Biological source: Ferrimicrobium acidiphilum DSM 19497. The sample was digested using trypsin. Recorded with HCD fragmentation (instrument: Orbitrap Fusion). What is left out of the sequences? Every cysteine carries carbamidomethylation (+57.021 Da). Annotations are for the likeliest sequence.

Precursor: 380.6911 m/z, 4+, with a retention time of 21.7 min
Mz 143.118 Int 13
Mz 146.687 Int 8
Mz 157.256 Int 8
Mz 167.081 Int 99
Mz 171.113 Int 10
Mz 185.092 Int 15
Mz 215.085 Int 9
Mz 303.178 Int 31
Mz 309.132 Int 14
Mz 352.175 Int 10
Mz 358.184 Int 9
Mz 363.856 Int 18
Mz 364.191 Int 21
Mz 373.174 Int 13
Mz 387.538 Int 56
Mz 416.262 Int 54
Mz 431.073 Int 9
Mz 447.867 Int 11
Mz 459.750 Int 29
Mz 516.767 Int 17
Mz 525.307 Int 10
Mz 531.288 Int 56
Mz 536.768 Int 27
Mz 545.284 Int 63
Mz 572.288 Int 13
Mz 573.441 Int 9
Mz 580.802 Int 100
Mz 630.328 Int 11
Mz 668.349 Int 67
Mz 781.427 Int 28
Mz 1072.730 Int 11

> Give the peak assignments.
303.178 = y3, 416.262 = y4, 531.288 = y5, 668.349 = y6, 781.427 = y7, 459.750 = y8++, 516.767 = y9++, 545.284 = y10++, 363.856 = y10+++, 580.802 = y11++, 387.538 = y11+++, 630.328 = y12++, 536.768 = y10-NH3++, 572.288 = y11-NH3++, 143.118 = int(VA-CO), 171.113 = int(VA), 309.132 = int(GNH), 364.191 = y10+++ iso1

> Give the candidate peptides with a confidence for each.
EMVAGNHLHDIGRA
Confidence: secure, 99%
Also possible: -

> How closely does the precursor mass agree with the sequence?
Theoretical m/z = 380.6913, thus error = -0.6 ppm.

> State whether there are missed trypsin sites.
n = 1; after R13.

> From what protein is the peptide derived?
Methionine aminopeptidase (map, A0A0D8FXP9), residues 135 to 148.